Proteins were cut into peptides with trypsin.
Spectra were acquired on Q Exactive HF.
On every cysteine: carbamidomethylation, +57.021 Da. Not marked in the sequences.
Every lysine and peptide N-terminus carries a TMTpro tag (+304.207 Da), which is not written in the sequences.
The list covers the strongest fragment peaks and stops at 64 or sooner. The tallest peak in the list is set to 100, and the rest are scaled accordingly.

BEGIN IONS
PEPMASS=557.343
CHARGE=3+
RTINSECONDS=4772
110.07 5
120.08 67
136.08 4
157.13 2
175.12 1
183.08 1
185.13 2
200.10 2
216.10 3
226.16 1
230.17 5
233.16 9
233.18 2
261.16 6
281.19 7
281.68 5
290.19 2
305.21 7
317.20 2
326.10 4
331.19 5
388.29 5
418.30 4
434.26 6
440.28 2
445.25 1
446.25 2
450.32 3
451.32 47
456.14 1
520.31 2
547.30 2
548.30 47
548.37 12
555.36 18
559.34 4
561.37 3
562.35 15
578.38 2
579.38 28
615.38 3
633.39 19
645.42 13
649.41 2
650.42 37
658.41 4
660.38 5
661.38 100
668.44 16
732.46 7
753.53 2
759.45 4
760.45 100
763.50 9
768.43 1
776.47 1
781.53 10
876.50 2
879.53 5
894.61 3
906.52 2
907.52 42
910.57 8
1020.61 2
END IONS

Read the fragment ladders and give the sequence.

The neutral mass of the precursor (m/z 557.343, 3+) is 1669.007 Da.

The y ladder begins at 19.018 (water plus a proton) and is read from the C-terminus:
y1 451.32: +432.30 = K(+304.21)
y2 579.38: +128.06 = Q
y3 650.42: +71.04 = A
y4 763.50: +113.08 = L/I
y5 910.57: +147.07 = F
Subtract the last y ion from the whole peptide (MH+): 759.44 = an unread stretch

b ladder as read from the N-terminus, with a proton (1.007) as the base:
b1 434.26: +433.25 = E with the terminal +304.21
b2 548.30: +114.04 = N
b3 661.38: +113.08 = L/I
b4 760.45: +99.07 = V
b5 907.52: +147.07 = F
b6 1020.61: +113.09 = L/I
Step from the final b ion to the whole peptide (MH+ - H2O): 631.39 = an unread stretch

Assigned peptide ENLVFLAQK, theoretical mass 1669.006 Da. Note that the steps do not separate L from I.

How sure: very high, 99%
Matched peaks: 451.32 is y1; 226.16 is y1++; 579.38 is y2; 290.19 is y2++; 650.42 is y3; 763.50 is y4; 910.57 is y5; 434.26 is b1; 548.30 is b2; 661.38 is b3; 760.45 is b4; 907.52 is b5; 1020.61 is b6; 561.37 is y2-H2O; 562.35 is y2-NH3; 281.68 is y2-NH3++; 317.20 is y3-NH3++; 520.31 is a2; 633.39 is a3; 732.46 is a4; 879.53 is a5; 157.13 is int LA-CO; 185.13 is int LA; 200.10 is int AQ; 233.16 is int FL-CO; 261.16 is int FL; 120.08 is Imm-F; 305.21 is cleaved tag